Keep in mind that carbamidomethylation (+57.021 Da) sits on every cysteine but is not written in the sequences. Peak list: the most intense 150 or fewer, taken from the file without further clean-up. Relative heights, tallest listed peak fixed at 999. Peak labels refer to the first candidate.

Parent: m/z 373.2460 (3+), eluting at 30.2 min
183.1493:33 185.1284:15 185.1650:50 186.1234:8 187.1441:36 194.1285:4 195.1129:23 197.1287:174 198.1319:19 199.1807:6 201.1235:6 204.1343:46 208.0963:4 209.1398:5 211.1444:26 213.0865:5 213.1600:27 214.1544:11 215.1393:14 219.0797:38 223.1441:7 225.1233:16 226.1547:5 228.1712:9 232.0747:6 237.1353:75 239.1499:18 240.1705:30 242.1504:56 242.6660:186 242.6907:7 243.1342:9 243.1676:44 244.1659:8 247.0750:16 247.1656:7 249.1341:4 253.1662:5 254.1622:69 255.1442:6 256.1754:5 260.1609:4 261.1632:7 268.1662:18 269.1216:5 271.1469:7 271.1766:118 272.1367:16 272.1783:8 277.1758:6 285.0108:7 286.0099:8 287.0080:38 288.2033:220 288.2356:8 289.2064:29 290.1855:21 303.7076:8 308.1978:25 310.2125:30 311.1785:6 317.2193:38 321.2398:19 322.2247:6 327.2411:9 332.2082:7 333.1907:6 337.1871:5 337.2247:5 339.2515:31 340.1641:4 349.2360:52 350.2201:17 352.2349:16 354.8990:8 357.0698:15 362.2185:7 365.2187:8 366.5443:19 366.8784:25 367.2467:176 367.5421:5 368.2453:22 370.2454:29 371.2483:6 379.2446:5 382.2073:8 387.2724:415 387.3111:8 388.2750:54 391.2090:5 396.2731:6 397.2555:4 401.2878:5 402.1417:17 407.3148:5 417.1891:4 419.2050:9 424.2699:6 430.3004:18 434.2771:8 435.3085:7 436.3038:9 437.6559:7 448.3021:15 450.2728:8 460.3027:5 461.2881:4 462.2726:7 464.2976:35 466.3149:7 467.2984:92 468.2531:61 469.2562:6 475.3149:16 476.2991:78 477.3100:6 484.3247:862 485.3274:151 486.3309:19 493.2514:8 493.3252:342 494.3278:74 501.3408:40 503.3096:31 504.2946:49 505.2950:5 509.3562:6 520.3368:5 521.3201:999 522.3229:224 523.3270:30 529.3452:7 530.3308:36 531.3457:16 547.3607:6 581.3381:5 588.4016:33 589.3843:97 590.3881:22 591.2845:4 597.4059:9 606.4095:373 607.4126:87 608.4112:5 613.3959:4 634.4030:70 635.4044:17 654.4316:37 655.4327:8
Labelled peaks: y2 (288.20), y3 (387.27), y4 (484.32), y4²⁺ (242.67), y5 (597.41), y6 (654.43), b2 (254.16), b3 (367.25), b4 (464.30), b5 (521.32), b5²⁺ (261.16), b6 (634.40), y2-NH3 (271.18), y3-NH3 (370.25), y4-H2O (466.31), y4-NH3 (467.30), y8-NH3²⁺ (424.27), b2-NH3 (237.14), b3-H2O (349.24), b3-NH3 (350.22), b5-H2O (503.31), b5-NH3 (504.29), a3 (339.25), a4 (436.30), a5 (493.33), a6 (606.41), PL-CO internal (183.15), VI-CO internal (185.17), PV internal (197.13), PL internal (211.14), VI internal (213.16), LPG internal (268.17), PLP internal (308.20), LPV internal (310.21), PLPG internal (365.22), PV internal isotope (198.13), y4²⁺ isotope (243.17), y2-NH3 isotope (272.18), y2 isotope (289.21), y3-NH3 isotope (371.25), y3 isotope (388.28), y4 isotope (485.33), y4 2nd isotope (486.33), a5 isotope (494.33), b5-NH3 isotope (505.30), b5 isotope (522.32), b5 2nd isotope (523.33), a6 isotope (607.41), a6 2nd isotope (608.41), b6 isotope (635.40), y6 isotope (655.43)
Likeliest peptide: RPLPGLPVIR - confident, 99%
Elemental formula: C52H92N16O11; Mass error: +2.7 ppm; Share of listed intensity explained: 80%; Bonds covered: 7 of 9; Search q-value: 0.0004; Measured neutral mass: 1116.716 Da; Order taken from the database: R1-P2, I9-R10

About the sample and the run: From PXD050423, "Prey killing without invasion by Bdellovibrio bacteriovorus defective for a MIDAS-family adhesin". The sample: organism: Escherichia coli prey with Bdellovibrio bacteriovorus predator; strain: B. bacteriovorus HD100 Δbd0875 on E. coli S17-1; material: empty bdelloplasts enriched by Percoll gradient; genotype: predator deletion of bd0875 (MIDAS adhesin). The digesting enzyme was trypsin. Tandem mass spectra were obtained on Q Exactive by means of HCD fragmentation.